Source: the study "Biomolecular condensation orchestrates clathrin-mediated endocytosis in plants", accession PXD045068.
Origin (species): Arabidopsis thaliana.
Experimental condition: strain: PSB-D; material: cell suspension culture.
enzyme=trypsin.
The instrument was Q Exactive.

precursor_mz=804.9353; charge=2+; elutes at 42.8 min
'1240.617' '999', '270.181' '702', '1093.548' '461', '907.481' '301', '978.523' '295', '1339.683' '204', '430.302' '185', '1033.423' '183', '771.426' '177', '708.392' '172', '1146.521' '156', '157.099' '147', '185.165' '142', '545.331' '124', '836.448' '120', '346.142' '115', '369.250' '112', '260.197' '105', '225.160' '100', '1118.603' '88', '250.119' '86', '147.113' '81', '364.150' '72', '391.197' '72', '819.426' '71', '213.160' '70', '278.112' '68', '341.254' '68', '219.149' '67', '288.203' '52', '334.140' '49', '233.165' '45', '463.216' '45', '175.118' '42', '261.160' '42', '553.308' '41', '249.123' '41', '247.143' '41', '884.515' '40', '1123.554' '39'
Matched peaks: 147.11 -> y1 | 157.10 -> b2 | 185.17 -> int. VL-CO | 213.16 -> int. VL | 219.15 -> int. VF-CO | 247.14 -> int. VF | 260.20 -> y2 | 270.18 -> b3 | 334.14 -> int. FDA | 341.25 -> a4 | 369.25 -> b4 | 430.30 -> y4 | 545.33 -> y5 | 708.39 -> y6 | 819.43 -> y7-NH3 | 836.45 -> y7 | 907.48 -> y8 | 978.52 -> y9 | 1093.55 -> y10 | 1240.62 -> y11 | 1339.68 -> y12
Leading candidate: GVLVFDAAQYDGILK
Chance of being right: 99%
Explained intensity: 75%
Bonds covered: 12 of 14
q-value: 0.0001
Neutral mass: 1607.856 Da
Order not fixed by the main ion series: G1-V2, G12-I13